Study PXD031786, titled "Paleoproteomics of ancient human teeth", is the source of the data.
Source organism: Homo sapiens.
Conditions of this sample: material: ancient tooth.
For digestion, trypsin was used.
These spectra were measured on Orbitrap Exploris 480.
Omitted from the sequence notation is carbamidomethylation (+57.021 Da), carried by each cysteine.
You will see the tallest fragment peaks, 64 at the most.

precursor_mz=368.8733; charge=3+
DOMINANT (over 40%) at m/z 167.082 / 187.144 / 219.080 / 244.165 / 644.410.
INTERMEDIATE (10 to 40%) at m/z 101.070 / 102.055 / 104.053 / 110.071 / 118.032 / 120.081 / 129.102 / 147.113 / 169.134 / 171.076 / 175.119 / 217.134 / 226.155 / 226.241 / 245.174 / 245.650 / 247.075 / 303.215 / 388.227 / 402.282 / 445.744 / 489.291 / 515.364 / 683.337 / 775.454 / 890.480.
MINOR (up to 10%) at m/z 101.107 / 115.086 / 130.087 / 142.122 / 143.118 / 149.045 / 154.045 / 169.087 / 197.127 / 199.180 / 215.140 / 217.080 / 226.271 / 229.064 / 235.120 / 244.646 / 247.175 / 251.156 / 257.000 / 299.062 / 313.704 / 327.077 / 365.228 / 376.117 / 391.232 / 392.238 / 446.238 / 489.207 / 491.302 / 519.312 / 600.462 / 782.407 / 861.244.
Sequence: TIDMELVKR (confidence 0.99)
Molecular formula: C47H85N13O15S
Theoretical neutral mass: 1103.6009 Da
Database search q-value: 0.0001
From protein: Transforming growth factor beta-1 proprotein (TGFB1, P01137)
Taxon: Homo sapiens
Residues whose order the peaks leave open: T1-I2
Fragment annotation: K immonium at 101.107; E immonium at 102.055; M immonium at 104.053; y1 at 175.119; a2 at 187.144; b2-H2O at 197.127; b2 at 215.140; y2 at 303.215; y5-H2O(2+) at 313.704; DME internal at 376.117; y6(2+) at 388.227; y3 at 402.282; y7(2+) at 445.744; y4 at 515.364; y5 at 644.410; y6 at 775.454; y7 at 890.480